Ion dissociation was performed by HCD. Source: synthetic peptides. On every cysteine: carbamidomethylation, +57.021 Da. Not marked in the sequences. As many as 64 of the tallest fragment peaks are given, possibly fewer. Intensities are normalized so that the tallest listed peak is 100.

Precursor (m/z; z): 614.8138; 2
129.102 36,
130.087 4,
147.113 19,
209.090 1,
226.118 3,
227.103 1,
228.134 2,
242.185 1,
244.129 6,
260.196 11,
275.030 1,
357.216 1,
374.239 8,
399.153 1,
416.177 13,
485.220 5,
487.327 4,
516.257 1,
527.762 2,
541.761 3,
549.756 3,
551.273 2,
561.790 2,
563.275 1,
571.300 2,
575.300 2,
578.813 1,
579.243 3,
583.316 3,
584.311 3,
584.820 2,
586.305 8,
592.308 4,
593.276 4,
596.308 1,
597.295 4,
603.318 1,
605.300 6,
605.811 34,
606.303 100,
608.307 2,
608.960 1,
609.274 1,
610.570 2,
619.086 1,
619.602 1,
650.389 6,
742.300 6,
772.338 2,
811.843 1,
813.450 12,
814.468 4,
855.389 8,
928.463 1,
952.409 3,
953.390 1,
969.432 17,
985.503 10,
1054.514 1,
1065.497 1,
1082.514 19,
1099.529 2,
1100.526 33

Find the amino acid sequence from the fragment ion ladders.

A neutral mass of 1227.613 Da follows from the precursor at m/z 614.8138 with charge 2+.

y-ion series, C-terminus onward, starting at 19.018 (water plus a proton):
y1 147.113: +128.095 = K
y2 260.196: +113.083 = L/I
y3 374.239: +114.043 = N
y4 487.327: +113.088 = L/I
y5 650.389: +163.062 = Y
y6 813.450: +163.061 = Y
y8 985.503: +172.053 = a gap consistent with D + G
y9 1100.526: +115.023 = D
Remaining mass between the last y ion and MH+: 128.09 = K

The b ladder begins at 1.007 (a proton) and is read from the N-terminus:
b2 244.129: +243.122 = a gap consistent with D + K, or R + S
b4 416.177: +172.048 = a gap consistent with D + G
b5 579.243: +163.066 = Y
b6 742.300: +163.057 = Y
b7 855.389: +113.089 = L/I
b8 969.432: +114.043 = N
b9 1082.514: +113.082 = L/I
Final b -> MH+ less water: 128.10 = K

Reading, N- to C-terminus: KD[172.048]YYLNLK (unresolved stretches are given as masses). Read L as L or I.

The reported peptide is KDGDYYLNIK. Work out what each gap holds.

- GD: calculated 172.048, observed 172.048
Peptide mass: 1227.614 Da (calculated).

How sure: confident, 99%
Fragment annotation:
147.113 → y1
260.196 → y2
374.239 → y3
487.327 → y4
650.389 → y5
813.450 → y6
985.503 → y8
1100.526 → y9
244.129 → b2
416.177 → b4
579.243 → b5
742.300 → b6
855.389 → b7
969.432 → b8
485.220 → b8^2
1082.514 → b9
541.761 → b9^2
129.102 → y1-18
130.087 → y1-17
242.185 → y2-18
357.216 → y3-17
226.118 → b2-18
227.103 → b2-17
399.153 → b4-17
952.409 → b8-17
1065.497 → b9-17
1054.514 → a9
605.811 → parent-18^2
606.303 → parent-17^2
228.134 → internal LN